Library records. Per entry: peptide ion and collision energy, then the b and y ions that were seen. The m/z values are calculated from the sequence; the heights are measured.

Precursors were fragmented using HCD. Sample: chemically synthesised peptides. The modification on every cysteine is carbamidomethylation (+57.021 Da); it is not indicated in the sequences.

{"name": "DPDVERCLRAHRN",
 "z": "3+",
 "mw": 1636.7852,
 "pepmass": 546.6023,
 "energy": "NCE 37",
 "msms": [[133.06,500,"y1"],[213.09,999,"b2"],[328.11,500,"b3"],[426.22,500,"y3"],[541.79,167,"y8++"],[675.32,333,"b11++"]]}

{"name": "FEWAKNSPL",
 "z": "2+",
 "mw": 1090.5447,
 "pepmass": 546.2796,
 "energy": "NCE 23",
 "msms": [[132.10,20,"y1"],[229.15,280,"y2"],[277.12,629,"b2"],[316.19,20,"y3"],[408.22,220,"y7++"],[463.20,100,"b3"],[472.75,30,"y8++"],[480.73,80,"b8++"],[534.23,60,"b4"],[558.32,140,"y5"],[629.36,320,"y6"],[776.37,30,"b6"],[815.44,999,"y7"],[863.40,240,"b7"],[944.48,70,"y8"]]}

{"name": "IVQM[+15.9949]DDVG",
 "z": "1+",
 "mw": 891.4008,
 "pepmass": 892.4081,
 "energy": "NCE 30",
 "msms": [[213.16,350,"b2"],[341.22,999,"b3"],[488.25,270,"b4"],[552.20,180,"y5"],[603.28,210,"b5"],[680.26,270,"y6"],[718.31,579,"b6"],[817.38,100,"b7"]]}

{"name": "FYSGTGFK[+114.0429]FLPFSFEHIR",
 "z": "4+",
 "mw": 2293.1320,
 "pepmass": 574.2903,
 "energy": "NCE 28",
 "msms": [[175.12,30,"y1"],[213.13,20,"y3++"],[288.20,30,"y2"],[311.14,160,"b2"],[344.85,50,"y8+++"],[351.19,30,"y5++"],[394.71,60,"y6++"],[398.17,30,"b3"],[425.26,80,"y3"],[468.24,50,"y7++"],[512.28,100,"y11+++"],[516.77,999,"y8++"],[554.30,100,"y4"],[561.30,50,"y12+++"],[573.31,160,"y9++"],[580.31,40,"y13+++"],[613.26,30,"b6"],[613.99,70,"y14+++"],[631.81,10,"b10++"],[633.00,40,"y15+++"],[646.84,100,"y10++"],[662.01,330,"y16+++"],[701.37,110,"y5"],[716.36,90,"y17+++"],[760.33,20,"b7"],[767.91,70,"y11++"],[788.40,290,"y6"],[841.45,30,"y12++"],[869.96,60,"y13++"],[920.48,20,"y14++"],[935.47,150,"y7"],[948.99,20,"y15++"],[992.51,20,"y16++"],[1002.47,30,"b8"],[1032.53,310,"y8"],[1145.61,10,"y9"],[1149.54,30,"b9"]]}

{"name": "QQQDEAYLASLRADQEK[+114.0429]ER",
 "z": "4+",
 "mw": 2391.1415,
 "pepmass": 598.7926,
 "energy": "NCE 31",
 "msms": [[175.12,20,"y1"],[257.12,10,"b2"],[472.91,10,"y11+++"],[500.21,20,"b4"],[546.30,20,"y3"],[573.29,10,"y8++"],[629.25,50,"b5"],[629.83,60,"y9++"],[673.34,390,"y10++"],[675.34,10,"y4"],[700.29,150,"b6"],[708.86,999,"y11++"],[765.41,460,"y12++"],[803.40,20,"y5"],[846.94,130,"y13++"],[863.35,100,"b7"],[882.46,20,"y14++"]]}

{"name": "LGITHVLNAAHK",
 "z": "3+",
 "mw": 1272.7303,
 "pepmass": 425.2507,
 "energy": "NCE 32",
 "msms": [[147.11,160,"y1"],[171.11,280,"b2"],[261.66,40,"b5++"],[284.17,400,"y2"],[311.19,10,"b6++"],[327.19,20,"y6++"],[355.21,130,"y3"],[376.72,20,"y7++"],[426.25,140,"y4"],[445.25,609,"y8++"],[495.78,569,"y9++"],[522.30,110,"b5"],[540.29,290,"y5"],[552.32,130,"y10++"],[564.32,10,"b11++"],[580.83,999,"y11++"],[621.37,140,"b6"],[653.37,639,"y6"],[752.44,500,"y7"],[848.50,10,"b8"],[889.50,140,"y8"],[990.55,90,"y9"]]}

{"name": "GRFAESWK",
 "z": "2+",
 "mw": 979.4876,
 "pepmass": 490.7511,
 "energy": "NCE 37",
 "msms": [[147.11,679,"y1"],[214.13,150,"b2"],[310.66,10,"y5++"],[324.66,20,"b6++"],[333.19,160,"y2"],[361.20,40,"b3"],[420.22,120,"y3"],[432.24,180,"b4"],[549.27,30,"y4"],[561.28,819,"b5"],[620.30,649,"y5"],[648.31,999,"b6"],[767.37,70,"y6"],[834.39,170,"b7"]]}

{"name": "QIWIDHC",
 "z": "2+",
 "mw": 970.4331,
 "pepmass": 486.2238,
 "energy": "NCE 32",
 "msms": [[179.05,340,"y1"],[242.15,120,"b2"],[316.11,719,"y2"],[365.65,60,"y5++"],[397.20,90,"b6++"],[431.13,859,"y3"],[544.22,639,"y4"],[730.30,999,"y5"],[843.38,50,"y6"]]}

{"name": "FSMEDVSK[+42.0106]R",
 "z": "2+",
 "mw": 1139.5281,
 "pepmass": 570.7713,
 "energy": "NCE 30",
 "msms": [[175.12,90,"y1"],[235.11,380,"b2"],[345.22,70,"y2"],[366.15,40,"b3"],[432.26,460,"y3"],[453.72,170,"y7++"],[495.19,50,"b4"],[497.24,30,"y8++"],[531.32,370,"y4"],[610.22,40,"b5"],[646.35,869,"y5"],[775.39,999,"y6"],[906.43,809,"y7"],[993.47,529,"y8"]]}

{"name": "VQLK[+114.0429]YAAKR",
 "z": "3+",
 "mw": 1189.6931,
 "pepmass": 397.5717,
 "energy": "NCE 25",
 "msms": [[175.12,40,"y1"],[228.13,160,"b2"],[303.21,20,"y2"],[304.68,20,"y5++"],[341.22,10,"b3"],[374.25,60,"y3"],[425.75,160,"y6++"],[445.29,80,"y4"],[482.29,999,"y7++"],[508.80,20,"b8++"],[546.32,290,"y8++"],[608.35,180,"y5"],[850.49,30,"y6"]]}